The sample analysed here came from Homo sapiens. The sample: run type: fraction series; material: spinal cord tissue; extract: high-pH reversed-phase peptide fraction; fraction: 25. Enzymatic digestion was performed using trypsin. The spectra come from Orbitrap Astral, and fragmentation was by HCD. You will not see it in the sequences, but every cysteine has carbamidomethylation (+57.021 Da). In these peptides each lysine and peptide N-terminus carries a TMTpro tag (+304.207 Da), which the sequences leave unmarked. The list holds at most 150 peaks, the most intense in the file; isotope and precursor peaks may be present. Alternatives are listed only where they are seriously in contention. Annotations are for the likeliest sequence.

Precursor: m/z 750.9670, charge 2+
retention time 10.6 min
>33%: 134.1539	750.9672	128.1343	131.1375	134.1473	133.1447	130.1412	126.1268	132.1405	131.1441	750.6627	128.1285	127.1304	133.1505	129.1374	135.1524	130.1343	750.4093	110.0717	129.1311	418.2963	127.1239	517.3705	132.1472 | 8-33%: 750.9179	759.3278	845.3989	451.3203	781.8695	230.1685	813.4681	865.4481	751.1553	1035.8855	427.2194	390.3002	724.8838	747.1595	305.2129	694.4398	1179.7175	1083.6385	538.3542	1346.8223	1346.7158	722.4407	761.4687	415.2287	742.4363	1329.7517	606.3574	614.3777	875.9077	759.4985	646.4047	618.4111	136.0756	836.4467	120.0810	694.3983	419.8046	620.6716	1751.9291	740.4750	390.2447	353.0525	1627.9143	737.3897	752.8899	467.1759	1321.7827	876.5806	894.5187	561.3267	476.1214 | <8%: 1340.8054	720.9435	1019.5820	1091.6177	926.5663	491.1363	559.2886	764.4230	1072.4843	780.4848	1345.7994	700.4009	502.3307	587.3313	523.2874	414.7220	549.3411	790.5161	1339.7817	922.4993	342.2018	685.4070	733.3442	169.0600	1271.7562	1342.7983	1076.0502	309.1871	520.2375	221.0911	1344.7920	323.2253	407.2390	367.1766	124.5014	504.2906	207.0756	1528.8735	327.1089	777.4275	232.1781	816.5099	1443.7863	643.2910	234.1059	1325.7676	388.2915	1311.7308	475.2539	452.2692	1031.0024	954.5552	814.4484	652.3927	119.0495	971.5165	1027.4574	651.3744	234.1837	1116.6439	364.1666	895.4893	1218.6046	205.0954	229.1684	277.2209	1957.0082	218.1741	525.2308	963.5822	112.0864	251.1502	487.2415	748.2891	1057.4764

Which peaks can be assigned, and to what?
m/z 134.1539: reporter
m/z 750.9672: precursor++
m/z 128.1343: reporter
m/z 131.1375: reporter
m/z 134.1473: reporter
m/z 133.1447: reporter
m/z 130.1412: reporter
m/z 126.1268: reporter
m/z 132.1405: reporter
m/z 131.1441: reporter
m/z 128.1285: reporter
m/z 127.1304: reporter
m/z 133.1505: reporter
m/z 129.1374: reporter
m/z 135.1524: reporter
m/z 130.1343: reporter
m/z 129.1311: reporter
m/z 418.2963: b1
m/z 127.1239: reporter
m/z 517.3705: b2
m/z 132.1472: reporter
m/z 451.3203: y1
m/z 390.3002: a1
m/z 305.2129: tag ion
m/z 1083.6385: y7
m/z 538.3542: y2
m/z 742.4363: y4
m/z 759.4985: b4
m/z 646.4047: b3
m/z 618.4111: a3
m/z 120.0810: imm. F
m/z 685.4070: y3
m/z 816.5099: b5
m/z 963.5822: b6

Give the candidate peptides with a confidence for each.
LVELGFSK
Certainty: confident

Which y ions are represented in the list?
y1, y2, y3, y4 and y7.